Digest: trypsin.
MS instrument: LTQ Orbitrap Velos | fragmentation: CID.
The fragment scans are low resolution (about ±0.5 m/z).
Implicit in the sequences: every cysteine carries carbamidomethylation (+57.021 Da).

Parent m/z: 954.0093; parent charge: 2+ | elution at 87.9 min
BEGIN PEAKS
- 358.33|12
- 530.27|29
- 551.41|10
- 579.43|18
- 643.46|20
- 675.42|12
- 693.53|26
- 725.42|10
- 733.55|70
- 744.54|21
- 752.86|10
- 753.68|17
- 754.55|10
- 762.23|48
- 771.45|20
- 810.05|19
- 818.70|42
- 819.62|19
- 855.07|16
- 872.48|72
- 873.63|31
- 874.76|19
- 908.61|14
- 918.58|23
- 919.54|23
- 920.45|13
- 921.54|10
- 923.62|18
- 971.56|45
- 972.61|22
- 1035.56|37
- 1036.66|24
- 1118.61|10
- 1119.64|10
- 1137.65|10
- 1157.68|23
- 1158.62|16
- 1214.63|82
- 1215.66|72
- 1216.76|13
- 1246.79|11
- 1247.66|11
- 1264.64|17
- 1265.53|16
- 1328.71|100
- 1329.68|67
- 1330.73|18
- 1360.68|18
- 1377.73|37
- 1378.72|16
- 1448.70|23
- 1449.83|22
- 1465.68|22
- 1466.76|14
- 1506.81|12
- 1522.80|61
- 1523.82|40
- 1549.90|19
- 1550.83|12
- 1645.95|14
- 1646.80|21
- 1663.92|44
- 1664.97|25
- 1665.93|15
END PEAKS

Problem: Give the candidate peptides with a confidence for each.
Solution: GTLIGHNGWVTQIATNPK - almost certain, 99%

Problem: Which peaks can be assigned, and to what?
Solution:
358.33 → y3
530.27 → y5
551.41 → a6
579.43 → b6 or y10++
643.46 → y6
675.42 → b7-H2O
733.55 → y13++
762.23 → y14++
771.45 → y7
818.70 → y15++
872.48 → y8
873.63 → y8 iso1
971.56 → y9
972.61 → y9 iso1
1035.56 → b10
1036.66 → b10 iso1
1118.61 → b11-H2O
1157.68 → y10
1158.62 → y10 iso1
1214.63 → y11
1215.66 → y11 iso1
1264.64 → b12
1265.53 → b12 iso1
1328.71 → y12
1329.68 → y12 iso1
1360.68 → b13-NH3
1377.73 → b13
1378.72 → b13 iso1
1448.70 → b14 or y13-NH3
1465.68 → y13
1466.76 → y13 iso1
1522.80 → y14
1523.82 → y14 iso1
1549.90 → b15
1550.83 → b15 iso1
1645.95 → b16-H2O
1646.80 → b16-NH3
1663.92 → b16
1664.97 → b16 iso1